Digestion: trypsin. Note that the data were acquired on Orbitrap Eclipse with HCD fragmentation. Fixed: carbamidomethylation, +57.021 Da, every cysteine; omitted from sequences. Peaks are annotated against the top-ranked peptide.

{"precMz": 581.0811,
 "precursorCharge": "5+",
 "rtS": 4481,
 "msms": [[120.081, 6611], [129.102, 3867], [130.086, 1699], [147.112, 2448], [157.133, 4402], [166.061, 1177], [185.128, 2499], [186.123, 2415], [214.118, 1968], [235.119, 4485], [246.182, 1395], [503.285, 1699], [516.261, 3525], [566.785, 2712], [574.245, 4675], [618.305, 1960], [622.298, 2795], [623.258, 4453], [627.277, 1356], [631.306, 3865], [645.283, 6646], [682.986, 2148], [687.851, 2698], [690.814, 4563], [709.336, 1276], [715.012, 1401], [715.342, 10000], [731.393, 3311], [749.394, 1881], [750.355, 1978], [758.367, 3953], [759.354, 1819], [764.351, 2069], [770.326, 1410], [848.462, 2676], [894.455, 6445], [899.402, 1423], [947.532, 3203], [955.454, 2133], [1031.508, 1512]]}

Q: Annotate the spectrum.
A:
ion	m/z
y1+ +K	147.112
y2+ +V	246.182
y4+ +EQ	503.285
y5+ +N[Deamidated]	618.305
y6+ +L	731.393
y7+ +Y	894.455
y8+ +H	1031.508
y8++	516.261
y9++ +T	566.785
y10++ +E	631.306
y11++ +I	687.851
y15++	955.454
y16+++ +H	682.986
y17+++ +P	715.342
b2+ +LA	185.128
b7+	758.367
b12++	690.814
b13++ +F	764.351
y1-H2O+	129.102
y1-NH3+	130.086
y10-H2O++	622.298
a2+	157.133
internal-PH	235.119
internal-PHLCD	623.258
internal-PHLCDF	770.326
Imm-F	120.081

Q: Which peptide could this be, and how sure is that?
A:
* LATDKNDPHLCDFIETHYLN[Deamidated]EQVK - 0.95

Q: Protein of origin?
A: Ferritin heavy chain (FTH1, P02794), residues 121 to 144.

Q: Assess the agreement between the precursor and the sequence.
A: The calculated m/z equals 581.0803; accordingly, the error equals +1.4 ppm.